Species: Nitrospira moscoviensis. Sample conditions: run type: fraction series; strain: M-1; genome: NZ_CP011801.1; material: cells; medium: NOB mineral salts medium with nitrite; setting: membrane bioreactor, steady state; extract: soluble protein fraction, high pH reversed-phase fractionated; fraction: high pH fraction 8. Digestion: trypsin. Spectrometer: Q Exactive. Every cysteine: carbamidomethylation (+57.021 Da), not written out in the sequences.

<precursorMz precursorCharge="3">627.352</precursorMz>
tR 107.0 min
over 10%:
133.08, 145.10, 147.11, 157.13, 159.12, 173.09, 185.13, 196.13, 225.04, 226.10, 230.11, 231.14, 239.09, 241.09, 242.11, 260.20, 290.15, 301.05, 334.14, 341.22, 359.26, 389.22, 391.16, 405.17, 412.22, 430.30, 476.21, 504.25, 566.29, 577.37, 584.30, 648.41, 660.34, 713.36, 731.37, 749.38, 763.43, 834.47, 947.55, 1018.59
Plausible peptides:
1. TASITGAFIALADAFAVLK (99%)
Modifications: none | Formula: C88H142N20O25 | Explained intensity: 65% | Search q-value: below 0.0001 | Protein's organism: Nitrospira moscoviensis | Neutral mass: 1879.034 Da | Residues whose order the peaks leave open: T1-A2, S3-F8
Annotated peaks: 145.10 -> a2 | 147.11 -> y1 | 157.13 -> int(IA-CO) | 173.09 -> b2 | 185.13 -> int(IA) | 230.11 -> int(TGA) | 242.11 -> b3-H2O | 260.20 -> y2 | 290.15 -> int(AFA) | 334.14 -> int(DAF) | 359.26 -> y3 | 389.22 -> int(GAFI) | 405.17 -> int(ADAF) | 430.30 -> y4 | 577.37 -> y5 | 584.30 -> b7-H2O | 648.41 -> y6 | 731.37 -> b8-H2O | 749.38 -> b8 | 763.43 -> y7 | 834.47 -> y8 | 947.55 -> y9 | 1018.59 -> y10